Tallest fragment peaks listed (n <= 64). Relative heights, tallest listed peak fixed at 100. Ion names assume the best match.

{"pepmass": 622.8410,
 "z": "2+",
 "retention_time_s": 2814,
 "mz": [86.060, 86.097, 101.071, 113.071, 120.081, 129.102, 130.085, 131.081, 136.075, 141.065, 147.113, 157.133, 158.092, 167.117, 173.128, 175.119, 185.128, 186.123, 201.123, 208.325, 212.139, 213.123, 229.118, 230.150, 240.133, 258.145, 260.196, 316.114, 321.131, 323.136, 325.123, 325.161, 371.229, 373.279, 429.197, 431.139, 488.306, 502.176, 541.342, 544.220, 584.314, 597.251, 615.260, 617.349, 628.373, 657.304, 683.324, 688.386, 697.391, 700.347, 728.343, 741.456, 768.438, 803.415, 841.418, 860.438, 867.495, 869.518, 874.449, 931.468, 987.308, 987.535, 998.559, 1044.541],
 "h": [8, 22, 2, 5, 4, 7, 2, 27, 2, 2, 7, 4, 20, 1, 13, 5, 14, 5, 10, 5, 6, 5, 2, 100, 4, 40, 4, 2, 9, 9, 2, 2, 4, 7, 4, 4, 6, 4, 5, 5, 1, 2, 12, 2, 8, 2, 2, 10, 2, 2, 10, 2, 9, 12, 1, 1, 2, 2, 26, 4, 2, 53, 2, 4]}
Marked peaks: 147.113 -> y1 +K, 260.196 -> y2 +L, 373.279 -> y3 +L, 488.306 -> y4 +D, 617.349 -> y5 +E, 688.386 -> y6 +A, 803.415 -> y7 +D, 874.449 -> y8 +A, 987.535 -> y9 +L, 258.145 -> b2 +[Carbamidomethyl]-TV, 371.229 -> b3 +L, 129.102 -> y1-H2O, 130.085 -> y1-NH3, 240.133 -> b2-H2O, 131.081 -> a1, 230.150 -> a2, 157.133 -> int LA-CO, 185.128 -> int LA, 201.123 -> int DL-CO, 229.118 -> int DL, 316.114 -> int DAE, 429.197 -> int AEDL, 431.139 -> int DAED, 86.097 -> immonium L/I
Peptide call: [Carbamidomethyl]-TVLADAEDLLK
P(correct): 65%
Runners-up: something else - 35%

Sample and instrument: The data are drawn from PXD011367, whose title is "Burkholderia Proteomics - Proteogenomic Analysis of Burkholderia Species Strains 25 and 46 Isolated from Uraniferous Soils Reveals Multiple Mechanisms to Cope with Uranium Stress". The sample analysed here came from Burkholderia sp. H5.7(2011). Recorded for this sample: strain: SRS-46; genome: SAMN08567954; material: cells; treatment: untreated (no uranium); dose: 0 µM uranium; time: 1 day; medium: 4 M medium with 0.04% yeast extract. Digest: trypsin. The instrument in this experiment was Q Exactive.